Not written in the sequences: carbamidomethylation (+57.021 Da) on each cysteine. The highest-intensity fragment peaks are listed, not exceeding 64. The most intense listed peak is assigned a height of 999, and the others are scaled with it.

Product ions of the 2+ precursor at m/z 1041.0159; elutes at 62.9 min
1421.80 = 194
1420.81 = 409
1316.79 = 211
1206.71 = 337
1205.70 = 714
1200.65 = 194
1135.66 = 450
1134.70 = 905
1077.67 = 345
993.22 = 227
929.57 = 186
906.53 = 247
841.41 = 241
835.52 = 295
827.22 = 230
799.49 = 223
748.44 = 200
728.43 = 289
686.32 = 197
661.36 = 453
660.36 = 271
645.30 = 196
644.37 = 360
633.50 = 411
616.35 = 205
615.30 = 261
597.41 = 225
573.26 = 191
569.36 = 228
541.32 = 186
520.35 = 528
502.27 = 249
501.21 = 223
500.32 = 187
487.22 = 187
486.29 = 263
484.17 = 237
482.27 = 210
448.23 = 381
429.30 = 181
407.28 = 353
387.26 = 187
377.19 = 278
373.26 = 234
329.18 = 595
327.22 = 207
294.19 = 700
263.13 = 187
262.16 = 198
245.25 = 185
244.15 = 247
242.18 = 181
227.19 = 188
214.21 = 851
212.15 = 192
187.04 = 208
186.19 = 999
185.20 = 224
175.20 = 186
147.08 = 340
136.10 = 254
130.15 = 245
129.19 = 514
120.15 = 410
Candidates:
- NVDFNASQAGGNASDILIFK, probability 99%
PTMs: none
Elemental formula: C91H141N25O31
Share of listed intensity explained: 58%
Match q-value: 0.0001
Source protein: Beta/gamma crystallin 'Greek key' domain-containing protein (A0A913X303)
Position in protein: 45-64
Taxon: Exaiptasia diaphana
Precursor neutral mass: 2080.017 Da
Peaks accounted for: 120.15 -> immonium F, 129.19 -> y1-H2O, 147.08 -> y1, 186.19 -> a2, 214.21 -> b2, 294.19 -> y2, 329.18 -> b3, 407.28 -> y3, 448.23 -> a4, 520.35 -> y4, 573.26 -> b5-NH3, 633.50 -> y5, 644.37 -> b6-NH3, 645.30 -> b6-NH3 isotope, 661.36 -> b6, 748.44 -> b7 or y6, 835.52 -> y7, 906.53 -> y8, 929.57 -> b9-H2O, 1077.67 -> y10, 1134.70 -> y11, 1135.66 -> y11 isotope, 1205.70 -> y12, 1206.71 -> y12 isotope, 1420.81 -> y14, 1421.80 -> y14 isotope

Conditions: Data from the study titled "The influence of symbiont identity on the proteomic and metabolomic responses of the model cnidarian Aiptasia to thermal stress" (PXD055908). The sample analysed here came from Exaiptasia diaphana. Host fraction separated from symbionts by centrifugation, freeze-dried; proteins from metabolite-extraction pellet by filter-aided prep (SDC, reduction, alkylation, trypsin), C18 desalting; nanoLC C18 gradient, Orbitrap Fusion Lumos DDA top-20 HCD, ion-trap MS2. Recorded for this sample: material: host tissue fraction (symbionts removed). Protease: trypsin. These are HCD spectra acquired on Orbitrap Fusion Lumos. The fragment scans are low resolution (about ±0.5 m/z).